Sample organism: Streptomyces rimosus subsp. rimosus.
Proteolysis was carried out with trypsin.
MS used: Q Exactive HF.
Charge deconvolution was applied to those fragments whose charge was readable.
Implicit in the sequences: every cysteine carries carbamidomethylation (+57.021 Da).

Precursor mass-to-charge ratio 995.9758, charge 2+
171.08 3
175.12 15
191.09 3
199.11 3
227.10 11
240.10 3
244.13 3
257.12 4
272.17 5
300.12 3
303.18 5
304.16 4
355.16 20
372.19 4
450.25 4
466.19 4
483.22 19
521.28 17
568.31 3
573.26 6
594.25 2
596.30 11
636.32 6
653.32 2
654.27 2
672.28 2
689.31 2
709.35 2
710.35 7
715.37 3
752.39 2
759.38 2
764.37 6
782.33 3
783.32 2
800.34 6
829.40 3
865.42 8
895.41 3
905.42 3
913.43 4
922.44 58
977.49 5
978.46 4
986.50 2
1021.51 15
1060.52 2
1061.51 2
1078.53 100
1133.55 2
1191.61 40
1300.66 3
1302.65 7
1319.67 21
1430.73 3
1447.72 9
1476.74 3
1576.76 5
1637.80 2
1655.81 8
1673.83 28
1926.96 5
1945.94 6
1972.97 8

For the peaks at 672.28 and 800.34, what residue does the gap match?
Measured gap 128.06 versus residue mass 128.06: a match to glutamine (Q).

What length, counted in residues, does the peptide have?
18 residues.

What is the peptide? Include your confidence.
TSEPEQQIGVGTQDAFQR
How sure: 99%
Alternative assignments: -

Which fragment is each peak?
1078.53 is y10+ | 922.44 is y8+ | 1191.61 is y11+ | 1673.83 is y15+ | 1319.67 is y12+ | 355.16 is internal PEQ | 483.22 is internal PEQQ | 521.28 is y4+ | 1021.51 is y9+ | 175.12 is y1+ | 227.10 is internal EP | 596.30 is y11++ | 1447.72 is y13+ | 1655.81 is y15-H2O+ | 865.42 is y7+ | 1302.65 is y12-NH3+ | 636.32 is y5+ | 800.34 is b7+ | 764.37 is y6+ | 303.18 is y2+ | 257.12 is internal QQ | 450.25 is y3+ | 913.43 is b8+ | 782.33 is b7-H2O+ | 171.08 is b2-H2O+ | 895.41 is b8-H2O+ | 905.42 is y8-NH3+ | 300.12 is b3-H2O+ | 199.11 is internal EP-CO | 715.37 is y13-H2O++ | 1060.52 is y10-H2O+ | 783.32 is b7-NH3+ | 1061.51 is y10-NH3+ | 653.32 is internal PEQQIG | 672.28 is b6+ | 654.27 is b6-H2O+

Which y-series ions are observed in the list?
y1, y2, y3, y4, y5, y6, y7, y8, y9, y10, y11, y12, y13 and y15.